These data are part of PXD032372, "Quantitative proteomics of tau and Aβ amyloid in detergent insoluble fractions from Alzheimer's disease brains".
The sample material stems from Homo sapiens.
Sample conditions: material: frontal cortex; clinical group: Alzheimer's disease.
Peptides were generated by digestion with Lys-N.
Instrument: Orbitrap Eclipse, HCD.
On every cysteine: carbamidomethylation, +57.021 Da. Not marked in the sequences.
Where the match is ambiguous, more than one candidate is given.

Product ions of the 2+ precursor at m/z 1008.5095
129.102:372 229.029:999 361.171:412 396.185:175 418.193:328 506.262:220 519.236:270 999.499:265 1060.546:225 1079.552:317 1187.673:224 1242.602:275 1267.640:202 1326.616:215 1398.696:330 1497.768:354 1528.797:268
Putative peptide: KATAPVSFNYYGVVTGPSAS
P(correct): 90%
Chemical formula: C92H138N22O29; Theoretical neutral mass: 2015.0000 Da; Source protein: BRO1 domain-containing protein BROX (BROX, Q5VW32); Protein positions: 11-30; Organism: Homo sapiens; Residues whose order the peaks leave open: K1-Y10, G12-V13, P17-S20
Matched peaks:
y4	361.171
b14	1497.768
b13	1398.696
y5	418.193
b10	1079.552
b11	1242.602
y6	519.236
prec-H2O²⁺	999.499